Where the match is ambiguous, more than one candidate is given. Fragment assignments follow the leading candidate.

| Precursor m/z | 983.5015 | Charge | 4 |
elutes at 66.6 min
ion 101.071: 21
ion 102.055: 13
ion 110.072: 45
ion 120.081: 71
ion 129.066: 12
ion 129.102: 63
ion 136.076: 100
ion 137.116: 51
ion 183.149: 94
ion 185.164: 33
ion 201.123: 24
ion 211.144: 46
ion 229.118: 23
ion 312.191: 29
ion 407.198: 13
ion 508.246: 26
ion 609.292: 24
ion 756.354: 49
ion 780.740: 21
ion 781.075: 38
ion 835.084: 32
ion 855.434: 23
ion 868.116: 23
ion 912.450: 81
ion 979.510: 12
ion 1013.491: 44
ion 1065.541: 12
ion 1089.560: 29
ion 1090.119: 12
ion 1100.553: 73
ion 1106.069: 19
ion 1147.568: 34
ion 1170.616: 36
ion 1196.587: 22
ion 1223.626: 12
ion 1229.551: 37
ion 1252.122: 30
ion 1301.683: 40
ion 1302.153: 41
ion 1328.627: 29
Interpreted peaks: {"407.198": "y3", "508.246": "y4", "609.292": "y5", "756.354": "y6", "855.434": "y7", "912.450": "y8", "1013.491": "y9", "1229.551": "y11", "1328.627": "y12", "211.144": "b2", "312.191": "b3", "1100.553": "b9", "1106.069": "b20++", "1170.616": "b21++", "780.740": "b21+++", "1252.122": "b22++", "835.084": "b22+++", "1301.683": "b23++", "868.116": "b23+++", "129.102": "y1-H2O", "183.149": "a2", "129.066": "int(AG)", "201.123": "int(VE-CO)", "229.118": "int(VE)", "101.071": "imm. Q", "102.055": "imm. E", "120.081": "imm. F", "136.076": "imm. Y", "781.075": "b21+++ isotope"}
What it could be:
- PITIFQERDPSKIKWGDAGAEYVVESTGVFTTMEK via the M+1 peak: 90%
Monoisotopic mass: 3928.9557 Da | Intensity explained: 79% | Bond coverage: 15 of 34 | Source protein: Glyceraldehyde-3-phosphate dehydrogenase (GAPDH, P04406) | Residues: 73-107 | Residues the ladder does not order: P1-I2, I4-D9, P10-A20, E25-S26, M33-K35

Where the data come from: The sample analysed here came from Homo sapiens. Acquired with HCD fragmentation.